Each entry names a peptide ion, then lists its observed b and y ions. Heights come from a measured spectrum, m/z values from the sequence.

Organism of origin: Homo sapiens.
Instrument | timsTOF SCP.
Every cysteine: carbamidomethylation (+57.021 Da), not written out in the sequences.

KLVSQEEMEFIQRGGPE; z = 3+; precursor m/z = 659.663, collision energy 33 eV
242.186,340 (b2+)
245.113,589 (y2+)
322.162,699 (y6++)
341.255,380 (b3+)
359.156,335 (y4+)
378.704,105 (y7++)
407.719,460 (b7++)
428.287,410 (b4+)
452.238,604 (y8++)
473.239,584 (b8++)
515.257,509 (y5+)
537.760,290 (b9++)
643.316,999 (y6+)
685.388,430 (b6+)
756.400,340 (y7+)
814.430,549 (b7+)
866.938,549 (b15++)
903.468,340 (y8+)
945.471,225 (b8+)
1032.511,375 (y9+)
1074.514,45 (b9+)
1221.582,425 (b10+)
1334.666,460 (b11+)

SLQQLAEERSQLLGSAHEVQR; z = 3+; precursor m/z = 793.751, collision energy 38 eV
329.182,746 (b3+)
370.196,787 (y6++)
402.246,965 (y3+)
498.765,855 (y9++)
531.289,581 (y4+)
570.325,383 (b5+)
641.362,329 (b6+)
668.347,657 (y5+)
692.365,678 (b12++)
740.903,678 (y13++)
770.404,506 (b7+)
826.417,506 (y7+)
869.945,787 (y15++)
883.438,363 (y8+)
899.447,472 (b8+)
905.464,75 (y16++)
962.006,561 (y17++)
996.522,588 (y9+)
1026.035,999 (y18++)
1090.064,712 (y19++)

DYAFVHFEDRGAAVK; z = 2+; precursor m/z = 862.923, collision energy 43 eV
279.098,773 (b2+)
350.135,652 (b3+)
388.255,278 (y4+)
445.277,999 (y5+)
497.203,495 (b4+)
596.271,730 (b5+)
601.378,417 (y6+)
716.405,591 (y7+)
733.330,330 (b6+)
845.448,165 (y8+)
992.516,851 (y9+)
1009.441,434 (b8+)
1124.468,669 (b9+)
1129.575,634 (y10+)
1408.628,434 (b12+)

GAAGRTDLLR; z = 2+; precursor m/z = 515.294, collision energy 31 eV
401.287,999 (y3+)
413.226,620 (b5+)
516.314,488 (y4+)
617.362,626 (y5+)
629.300,445 (b7+)
742.384,415 (b8+)
773.463,343 (y6+)
855.468,247 (b9+)

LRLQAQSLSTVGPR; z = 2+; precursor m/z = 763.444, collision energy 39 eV
329.193,858 (y3+)
383.277,956 (b3+)
428.262,662 (y4+)
616.341,999 (y6+)
816.457,565 (y8+)
1015.553,803 (y10+)
1143.612,489 (y11+)
1256.696,228 (y12+)

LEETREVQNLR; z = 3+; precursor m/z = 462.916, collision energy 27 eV
379.688,487 (b6++)
402.246,359 (y3+)
429.222,574 (b7++)
508.286,676 (y8++)
530.305,476 (y4+)
572.807,907 (y9++)
629.325,379 (b5+)
629.373,51 (y5+)
637.328,999 (y10++)
758.416,384 (y6+)

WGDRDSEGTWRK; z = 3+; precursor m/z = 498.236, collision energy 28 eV
303.214,442 (y2+)
324.185,587 (y5++)
359.151,728 (b6++)
452.183,427 (b8++)
489.293,567 (y3+)
590.341,281 (y4+)
625.300,507 (y10++)
630.263,311 (b5+)
647.362,914 (y5+)
653.810,999 (y11++)
673.797,417 (b11++)
717.295,206 (b6+)
776.405,341 (y6+)
846.338,246 (b7+)
863.437,276 (y7+)
903.359,226 (b8+)
978.464,100 (y8+)
1004.407,281 (b9+)

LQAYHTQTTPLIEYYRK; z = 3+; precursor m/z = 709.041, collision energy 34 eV
242.150,699 (b2+)
313.187,623 (b3+)
436.237,523 (y6++)
466.277,380 (y3+)
472.235,404 (b8++)
476.250,628 (b4+)
522.759,604 (b9++)
541.306,547 (y8++)
571.285,614 (b10++)
613.309,428 (b5+)
629.341,847 (y4+)
714.357,190 (b6+)
748.891,290 (b13++)
756.906,300 (y12++)
758.383,999 (y5+)
825.436,438 (y13++)
830.422,209 (b14++)
842.416,238 (b7+)
871.467,566 (y6+)
906.968,509 (y14++)
942.486,466 (y15++)
943.463,166 (b8+)
984.551,252 (y7+)
1006.515,409 (y16++)
1044.511,281 (b9+)
1081.604,414 (y8+)
1182.652,309 (y9+)
1254.648,171 (b11+)